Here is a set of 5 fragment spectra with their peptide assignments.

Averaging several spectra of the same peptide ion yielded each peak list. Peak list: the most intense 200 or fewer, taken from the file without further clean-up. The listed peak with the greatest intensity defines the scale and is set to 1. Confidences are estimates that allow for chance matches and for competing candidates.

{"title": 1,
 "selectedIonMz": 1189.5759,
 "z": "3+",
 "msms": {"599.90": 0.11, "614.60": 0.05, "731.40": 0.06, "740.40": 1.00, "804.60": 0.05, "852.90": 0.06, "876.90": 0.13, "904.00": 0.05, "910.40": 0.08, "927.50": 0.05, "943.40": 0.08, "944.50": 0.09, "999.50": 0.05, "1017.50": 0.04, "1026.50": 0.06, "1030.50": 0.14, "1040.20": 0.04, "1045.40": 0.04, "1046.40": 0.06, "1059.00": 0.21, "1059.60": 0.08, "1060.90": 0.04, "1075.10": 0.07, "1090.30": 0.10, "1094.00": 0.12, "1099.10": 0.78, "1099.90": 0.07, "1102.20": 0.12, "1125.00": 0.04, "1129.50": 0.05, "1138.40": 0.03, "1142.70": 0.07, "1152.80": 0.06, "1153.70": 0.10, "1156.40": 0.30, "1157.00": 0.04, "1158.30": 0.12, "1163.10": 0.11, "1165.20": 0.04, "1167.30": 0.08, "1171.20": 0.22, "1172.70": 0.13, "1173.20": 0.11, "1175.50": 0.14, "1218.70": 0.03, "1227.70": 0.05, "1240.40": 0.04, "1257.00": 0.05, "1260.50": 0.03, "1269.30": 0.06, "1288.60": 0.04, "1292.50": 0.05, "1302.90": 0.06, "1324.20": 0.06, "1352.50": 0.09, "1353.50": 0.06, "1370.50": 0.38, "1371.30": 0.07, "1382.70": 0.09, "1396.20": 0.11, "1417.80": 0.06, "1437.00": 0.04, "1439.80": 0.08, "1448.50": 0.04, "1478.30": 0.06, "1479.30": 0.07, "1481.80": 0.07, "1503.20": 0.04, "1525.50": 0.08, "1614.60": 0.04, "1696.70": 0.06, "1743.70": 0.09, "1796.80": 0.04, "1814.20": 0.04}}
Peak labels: 731.40 (y6), 943.40 (y8), 1030.50 (y9), 599.90 (y11++), 1382.70 (y13), 876.90 (y17++), 1099.10 (y21++), 1227.70 (y24++), 1478.30 (y28++), 740.40 (b7), 1370.50 (b13), 1743.70 (b16), 1525.50 (b30++), 1796.80 (b17-H2O), 927.50 (b18-H2O++), 1175.50 (y23-NH3++ or y23-H2O++), 1371.30 (b13 M+1)
Likeliest peptide: QVVSVVQDEESGLPFEAGSEPPSPASPDNVTELR
ID confidence: strong
Chemical formula: C153H240N40O58 | Residues whose order the peaks leave open: Q1-V6, D8-E10, S11-L13, P14-E16, G18-P21, P22-S23, P24-A25, P27-D28, N29-V30, T31-R34

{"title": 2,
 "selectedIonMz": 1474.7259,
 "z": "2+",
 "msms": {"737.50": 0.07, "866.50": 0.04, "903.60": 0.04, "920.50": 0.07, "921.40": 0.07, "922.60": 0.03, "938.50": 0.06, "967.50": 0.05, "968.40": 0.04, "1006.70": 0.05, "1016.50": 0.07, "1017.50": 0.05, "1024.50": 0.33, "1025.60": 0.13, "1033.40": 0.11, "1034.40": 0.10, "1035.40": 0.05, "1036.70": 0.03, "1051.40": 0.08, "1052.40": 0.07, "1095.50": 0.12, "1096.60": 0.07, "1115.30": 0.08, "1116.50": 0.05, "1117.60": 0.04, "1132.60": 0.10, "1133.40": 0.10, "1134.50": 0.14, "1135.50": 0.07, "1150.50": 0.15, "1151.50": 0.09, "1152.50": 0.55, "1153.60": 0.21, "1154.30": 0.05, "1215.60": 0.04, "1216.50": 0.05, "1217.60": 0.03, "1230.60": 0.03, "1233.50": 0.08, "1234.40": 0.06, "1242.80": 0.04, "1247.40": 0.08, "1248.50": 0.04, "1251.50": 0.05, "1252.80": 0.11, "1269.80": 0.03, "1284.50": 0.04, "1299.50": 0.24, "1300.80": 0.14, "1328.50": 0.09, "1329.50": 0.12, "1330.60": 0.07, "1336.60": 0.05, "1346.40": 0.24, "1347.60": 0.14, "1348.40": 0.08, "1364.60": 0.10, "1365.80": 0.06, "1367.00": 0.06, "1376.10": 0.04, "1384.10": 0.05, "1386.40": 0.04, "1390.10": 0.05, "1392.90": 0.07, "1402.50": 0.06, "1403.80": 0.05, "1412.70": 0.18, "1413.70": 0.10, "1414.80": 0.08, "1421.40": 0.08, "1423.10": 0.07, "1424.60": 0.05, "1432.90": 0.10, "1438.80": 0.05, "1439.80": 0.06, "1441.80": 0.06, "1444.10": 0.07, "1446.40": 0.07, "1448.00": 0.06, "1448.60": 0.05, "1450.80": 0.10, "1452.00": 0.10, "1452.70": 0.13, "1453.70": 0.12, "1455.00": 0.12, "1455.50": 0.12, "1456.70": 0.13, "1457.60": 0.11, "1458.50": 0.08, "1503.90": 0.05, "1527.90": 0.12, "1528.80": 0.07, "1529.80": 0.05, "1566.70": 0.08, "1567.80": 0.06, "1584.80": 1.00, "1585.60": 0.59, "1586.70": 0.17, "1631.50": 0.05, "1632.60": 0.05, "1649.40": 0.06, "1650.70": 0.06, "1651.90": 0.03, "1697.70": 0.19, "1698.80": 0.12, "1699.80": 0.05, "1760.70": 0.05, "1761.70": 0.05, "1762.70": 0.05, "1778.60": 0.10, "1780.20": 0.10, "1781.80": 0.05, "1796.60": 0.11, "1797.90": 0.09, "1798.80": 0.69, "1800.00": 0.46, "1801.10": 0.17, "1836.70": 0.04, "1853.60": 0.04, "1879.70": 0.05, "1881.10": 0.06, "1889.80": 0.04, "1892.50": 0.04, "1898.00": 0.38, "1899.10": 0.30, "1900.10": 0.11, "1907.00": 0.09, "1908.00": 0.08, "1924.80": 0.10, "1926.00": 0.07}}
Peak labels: 737.50 (y7), 866.50 (y8), 967.50 (y9), 1024.50 (y10), 1095.50 (y11), 1152.50 (y12), 1299.50 (y13), 1412.70 (y14), 1527.90 (y15), 1584.80 (y16), 1697.70 (y17), 1798.80 (y18), 1898.00 (y19), 938.50 (b8), 1051.40 (b9), 1150.50 (b10), 1251.50 (b11), 1364.60 (b12), 1924.80 (b18), 1134.50 (y12-H2O), 1566.70 (y16-H2O), 1781.80 (y18-NH3), 921.40 (b8-NH3), 1033.40 (b9-H2O), 1132.60 (b10-H2O), 1133.40 (b10-NH3), 1233.50 (b11-H2O), 1907.00 (b18-H2O), 1336.60 (a12), 922.60 (b8-NH3 M+1), 968.40 (y9 M+1), 1025.60 (y10 M+1), 1096.60 (y11 M+1), 1151.50 (b10 M+1), 1153.60 (y12 M+1), 1413.70 (y14 M+1), 1528.80 (y15 M+1), 1698.80 (y17 M+1), 1800.00 (y18 M+1), 1899.10 (y19 M+1), 1908.00 (b18-H2O M+1), 1926.00 (b18 M+1)
Likeliest peptide: SEFTMDNLIVTIGDLFGAGTETTSSTIK
ID confidence: strong
Chemical formula: C128H206N30O47S | Residues whose order the peaks leave open: S1-L8, T22-K28

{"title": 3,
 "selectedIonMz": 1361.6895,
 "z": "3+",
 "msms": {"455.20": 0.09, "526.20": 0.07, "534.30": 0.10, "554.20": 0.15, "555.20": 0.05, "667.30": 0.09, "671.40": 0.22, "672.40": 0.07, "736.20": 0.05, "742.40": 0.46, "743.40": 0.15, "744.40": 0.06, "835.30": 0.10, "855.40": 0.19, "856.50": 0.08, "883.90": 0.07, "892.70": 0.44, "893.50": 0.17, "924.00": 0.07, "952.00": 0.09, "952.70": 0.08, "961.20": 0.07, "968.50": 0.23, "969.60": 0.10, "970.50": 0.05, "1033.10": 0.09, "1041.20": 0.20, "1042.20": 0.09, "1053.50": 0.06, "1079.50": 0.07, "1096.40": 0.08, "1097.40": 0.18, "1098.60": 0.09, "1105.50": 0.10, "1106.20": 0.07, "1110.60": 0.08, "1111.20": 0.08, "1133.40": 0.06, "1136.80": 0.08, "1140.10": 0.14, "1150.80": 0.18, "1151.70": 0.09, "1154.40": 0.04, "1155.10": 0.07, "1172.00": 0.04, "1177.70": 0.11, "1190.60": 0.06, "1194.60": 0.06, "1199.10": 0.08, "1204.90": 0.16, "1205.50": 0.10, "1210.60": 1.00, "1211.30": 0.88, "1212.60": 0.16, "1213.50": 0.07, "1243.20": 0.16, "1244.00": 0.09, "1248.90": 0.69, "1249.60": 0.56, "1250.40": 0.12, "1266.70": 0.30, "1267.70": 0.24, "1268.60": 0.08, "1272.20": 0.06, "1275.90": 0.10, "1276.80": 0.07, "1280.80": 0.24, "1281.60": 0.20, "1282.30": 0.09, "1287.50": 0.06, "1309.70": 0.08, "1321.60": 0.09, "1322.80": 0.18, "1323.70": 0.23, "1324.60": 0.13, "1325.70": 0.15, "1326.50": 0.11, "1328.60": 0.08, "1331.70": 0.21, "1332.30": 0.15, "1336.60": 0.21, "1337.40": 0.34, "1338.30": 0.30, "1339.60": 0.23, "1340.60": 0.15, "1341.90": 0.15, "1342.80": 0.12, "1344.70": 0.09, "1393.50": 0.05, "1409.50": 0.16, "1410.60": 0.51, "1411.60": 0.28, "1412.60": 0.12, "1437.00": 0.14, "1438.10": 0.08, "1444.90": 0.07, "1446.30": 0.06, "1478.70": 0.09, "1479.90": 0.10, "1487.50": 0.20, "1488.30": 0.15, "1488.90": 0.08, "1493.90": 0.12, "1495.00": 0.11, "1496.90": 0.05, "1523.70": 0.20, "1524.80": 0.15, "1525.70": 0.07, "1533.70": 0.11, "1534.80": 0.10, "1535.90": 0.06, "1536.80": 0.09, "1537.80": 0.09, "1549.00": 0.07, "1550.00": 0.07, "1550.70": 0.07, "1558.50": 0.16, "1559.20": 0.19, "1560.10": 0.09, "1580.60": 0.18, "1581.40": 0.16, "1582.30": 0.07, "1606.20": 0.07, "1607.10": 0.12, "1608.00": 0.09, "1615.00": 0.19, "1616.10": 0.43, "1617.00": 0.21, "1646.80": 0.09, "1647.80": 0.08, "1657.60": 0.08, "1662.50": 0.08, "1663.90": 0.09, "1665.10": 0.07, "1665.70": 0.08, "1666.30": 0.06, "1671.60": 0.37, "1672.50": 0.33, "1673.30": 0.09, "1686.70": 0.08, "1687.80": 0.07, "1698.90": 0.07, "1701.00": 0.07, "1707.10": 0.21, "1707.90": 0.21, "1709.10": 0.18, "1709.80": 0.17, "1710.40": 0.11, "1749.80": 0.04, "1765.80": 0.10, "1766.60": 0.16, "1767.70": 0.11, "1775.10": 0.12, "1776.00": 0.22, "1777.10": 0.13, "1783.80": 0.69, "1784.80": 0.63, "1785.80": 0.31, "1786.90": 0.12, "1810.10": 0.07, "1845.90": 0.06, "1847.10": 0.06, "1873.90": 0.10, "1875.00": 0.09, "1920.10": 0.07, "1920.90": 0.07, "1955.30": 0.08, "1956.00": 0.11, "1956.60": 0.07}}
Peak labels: 534.30 (y4), 671.40 (y5), 742.40 (y6), 855.40 (y7), 968.50 (y8), 1097.40 (y9), 1211.30 (y10), 1339.60 (y11), 1410.60 (y12), 1523.70 (y13), 1686.70 (y14), 1783.80 (y15), 892.70 (y15++), 961.20 (y16++), 1041.20 (y17++), 1105.50 (y18++), 1155.10 (y19++), 1275.90 (y21++), 1409.50 (y24++), 1487.50 (y25++), 1536.80 (y26++), 1580.60 (y27++), 1616.10 (y28++), 1665.70 (y29++), 1210.60 (y32+++), 1248.90 (y33+++), 455.20 (b4), 554.20 (b5), 667.30 (b6), 1110.60 (b11), 1266.70 (b12), 1533.70 (b15), 1646.80 (b16), 1873.90 (b18), 1150.80 (b21++), 1199.10 (b22++), 1280.80 (b23++), 1337.40 (b24++), 1437.00 (b26++), 1493.90 (b27++), 1558.50 (b28++), 1615.00 (b29++), 1671.60 (b30++), 1707.10 (b31++), 1955.30 (b35++), 1079.50 (y9-H2O), 1194.60 (y10-NH3), 1321.60 (y11-H2O), 1249.60 (b12-NH3), 1765.80 (y15-H2O or y31++), 555.20 (b5 M+1), 672.40 (y5 M+1), 743.40 (y6 M+1), 856.50 (y7 M+1), 969.60 (y8 M+1), 1098.60 (y9 M+1), 1250.40 (b12-NH3 M+1), 1267.70 (b12 M+1), 1340.60 (y11 M+1), 1411.60 (y12 M+1), 1524.80 (y13 M+1), 1534.80 (b15 M+1), 1647.80 (b16 M+1), 1687.80 (y14 M+1), 1784.80 (y15 M+1), 1875.00 (b18 M+1)
Likeliest peptide: Q[Gln->pyro-Glu]IDDVLSVASVRPAVLQVEC[Carbamidomethyl]HPYLAQNELIAHC[Carbamidomethyl]QAR
ID confidence: very strong
Chemical formula: C177H284N52O55S2 | Residues whose order the peaks leave open: Q1-D3, P13-V15, C33-A35

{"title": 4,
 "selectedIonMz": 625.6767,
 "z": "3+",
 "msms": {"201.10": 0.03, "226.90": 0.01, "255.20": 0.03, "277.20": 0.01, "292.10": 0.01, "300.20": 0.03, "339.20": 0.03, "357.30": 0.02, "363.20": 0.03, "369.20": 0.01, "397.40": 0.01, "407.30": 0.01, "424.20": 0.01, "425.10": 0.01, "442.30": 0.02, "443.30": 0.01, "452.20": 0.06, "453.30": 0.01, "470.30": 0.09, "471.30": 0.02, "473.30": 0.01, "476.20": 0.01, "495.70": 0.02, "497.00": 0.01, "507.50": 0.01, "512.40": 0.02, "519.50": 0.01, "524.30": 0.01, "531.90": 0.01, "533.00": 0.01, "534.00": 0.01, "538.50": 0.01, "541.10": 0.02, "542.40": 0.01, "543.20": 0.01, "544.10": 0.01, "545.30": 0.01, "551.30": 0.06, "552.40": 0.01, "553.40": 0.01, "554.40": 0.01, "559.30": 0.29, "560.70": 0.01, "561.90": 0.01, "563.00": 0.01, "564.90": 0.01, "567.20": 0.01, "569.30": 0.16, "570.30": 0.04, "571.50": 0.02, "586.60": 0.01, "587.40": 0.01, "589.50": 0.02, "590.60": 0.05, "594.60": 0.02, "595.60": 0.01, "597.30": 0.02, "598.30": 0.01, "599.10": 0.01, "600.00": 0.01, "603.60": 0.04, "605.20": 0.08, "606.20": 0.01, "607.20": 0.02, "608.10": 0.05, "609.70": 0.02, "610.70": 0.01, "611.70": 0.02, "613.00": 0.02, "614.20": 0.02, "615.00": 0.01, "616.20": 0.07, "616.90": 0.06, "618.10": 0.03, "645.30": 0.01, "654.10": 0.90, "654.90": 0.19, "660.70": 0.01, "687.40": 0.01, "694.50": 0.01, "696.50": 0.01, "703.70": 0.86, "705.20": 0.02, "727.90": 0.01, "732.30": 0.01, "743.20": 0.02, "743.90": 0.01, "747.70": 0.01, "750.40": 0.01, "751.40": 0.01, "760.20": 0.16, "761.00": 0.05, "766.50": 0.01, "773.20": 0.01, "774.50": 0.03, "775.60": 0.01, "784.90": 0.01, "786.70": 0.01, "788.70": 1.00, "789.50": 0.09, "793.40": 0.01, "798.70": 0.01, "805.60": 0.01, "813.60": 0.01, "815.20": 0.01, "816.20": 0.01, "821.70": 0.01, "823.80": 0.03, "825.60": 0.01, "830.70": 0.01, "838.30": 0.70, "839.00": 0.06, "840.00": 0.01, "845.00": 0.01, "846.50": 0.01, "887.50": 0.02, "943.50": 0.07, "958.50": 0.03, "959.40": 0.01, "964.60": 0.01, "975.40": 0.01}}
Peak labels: 605.20 (y11++), 654.10 (y12++), 703.70 (y13++), 760.20 (y14++), 788.70 (y15++), 838.30 (y16++), 559.30 (y16+++), 201.10 (b2), 300.20 (b3), 470.30 (b5), 569.30 (b6), 339.20 (b4-H2O), 551.30 (b6-H2O), 471.30 (b5 M+1), 552.40 (b6-H2O M+1), 570.30 (b6 M+1)
Likeliest peptide: SLVGIVPRPLC[Carbamidomethyl]SGYAASK
ID confidence: strong
Chemical formula: C83H139N23O24S | Residues whose order the peaks leave open: S1-L2, R8-K18

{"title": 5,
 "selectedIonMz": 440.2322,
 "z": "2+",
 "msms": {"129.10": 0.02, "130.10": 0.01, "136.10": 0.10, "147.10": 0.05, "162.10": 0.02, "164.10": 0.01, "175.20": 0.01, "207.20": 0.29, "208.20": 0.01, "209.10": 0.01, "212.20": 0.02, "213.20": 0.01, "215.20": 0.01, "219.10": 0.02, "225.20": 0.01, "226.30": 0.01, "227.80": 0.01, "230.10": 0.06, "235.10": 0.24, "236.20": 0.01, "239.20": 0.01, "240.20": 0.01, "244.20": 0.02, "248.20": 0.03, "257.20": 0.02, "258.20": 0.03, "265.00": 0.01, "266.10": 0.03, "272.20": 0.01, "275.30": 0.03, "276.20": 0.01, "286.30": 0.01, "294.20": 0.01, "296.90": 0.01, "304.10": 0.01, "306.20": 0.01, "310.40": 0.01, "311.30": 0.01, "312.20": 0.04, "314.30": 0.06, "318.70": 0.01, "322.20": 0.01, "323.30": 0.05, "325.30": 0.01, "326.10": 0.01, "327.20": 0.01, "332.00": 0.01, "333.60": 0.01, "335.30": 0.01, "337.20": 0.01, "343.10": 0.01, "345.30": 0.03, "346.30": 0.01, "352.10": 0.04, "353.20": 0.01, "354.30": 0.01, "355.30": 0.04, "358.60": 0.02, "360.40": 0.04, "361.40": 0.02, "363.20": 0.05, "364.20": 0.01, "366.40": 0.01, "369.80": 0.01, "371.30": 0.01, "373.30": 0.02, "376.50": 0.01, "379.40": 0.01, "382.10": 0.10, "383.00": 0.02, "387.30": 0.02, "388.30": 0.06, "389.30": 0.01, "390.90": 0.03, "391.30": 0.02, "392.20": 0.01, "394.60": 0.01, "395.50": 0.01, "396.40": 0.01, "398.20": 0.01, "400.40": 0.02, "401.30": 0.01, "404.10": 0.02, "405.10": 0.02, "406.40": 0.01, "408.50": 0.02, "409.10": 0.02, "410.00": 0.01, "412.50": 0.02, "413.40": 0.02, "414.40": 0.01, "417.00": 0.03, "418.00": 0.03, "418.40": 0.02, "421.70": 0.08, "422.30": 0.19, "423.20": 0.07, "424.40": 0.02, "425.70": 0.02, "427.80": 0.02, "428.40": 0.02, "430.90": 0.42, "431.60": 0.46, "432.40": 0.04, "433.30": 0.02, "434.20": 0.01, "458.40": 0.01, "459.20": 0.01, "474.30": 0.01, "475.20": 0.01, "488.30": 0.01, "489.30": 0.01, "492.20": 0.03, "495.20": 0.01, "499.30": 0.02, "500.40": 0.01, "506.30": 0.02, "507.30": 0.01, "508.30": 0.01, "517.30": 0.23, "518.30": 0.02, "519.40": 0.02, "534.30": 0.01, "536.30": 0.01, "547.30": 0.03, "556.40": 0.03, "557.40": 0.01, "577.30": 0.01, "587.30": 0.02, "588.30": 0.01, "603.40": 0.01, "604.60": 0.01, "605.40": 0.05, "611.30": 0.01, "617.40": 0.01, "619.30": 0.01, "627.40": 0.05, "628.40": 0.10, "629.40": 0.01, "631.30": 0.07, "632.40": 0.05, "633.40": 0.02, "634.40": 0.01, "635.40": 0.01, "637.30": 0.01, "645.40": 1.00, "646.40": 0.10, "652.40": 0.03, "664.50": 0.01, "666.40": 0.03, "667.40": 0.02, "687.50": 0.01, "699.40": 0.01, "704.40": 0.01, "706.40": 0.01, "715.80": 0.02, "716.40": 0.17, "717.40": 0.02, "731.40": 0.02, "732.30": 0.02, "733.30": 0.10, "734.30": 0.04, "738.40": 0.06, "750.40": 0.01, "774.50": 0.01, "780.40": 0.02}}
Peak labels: 147.10 (y1), 275.30 (y2), 388.30 (y3), 517.30 (y4), 645.40 (y5), 716.40 (y6), 235.10 (b2), 363.20 (b3), 492.20 (b4), 605.40 (b5), 733.30 (b6), 129.10 (y1-H2O), 258.20 (y2-NH3), 627.40 (y5-H2O), 628.40 (y5-NH3), 207.20 (a2), 431.60 (p-H2O++), 364.20 (b3 M+1), 389.30 (y3 M+1), 518.30 (y4 M+1), 629.40 (y5-NH3 M+1), 646.40 (y5 M+1), 717.40 (y6 M+1), 734.30 (b6 M+1)
Likeliest peptide: YAQELQK
ID confidence: strong
Also possible: YAQEIQK [very weak]
The sequence fits with Ile and with Leu.
Chemical formula: C39H62N10O13 | Residues whose order the peaks leave open: none

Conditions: organism=Rattus norvegicus. The experiment used CID for fragmentation. Fragment masses are of low resolution, good to about 0.5 m/z.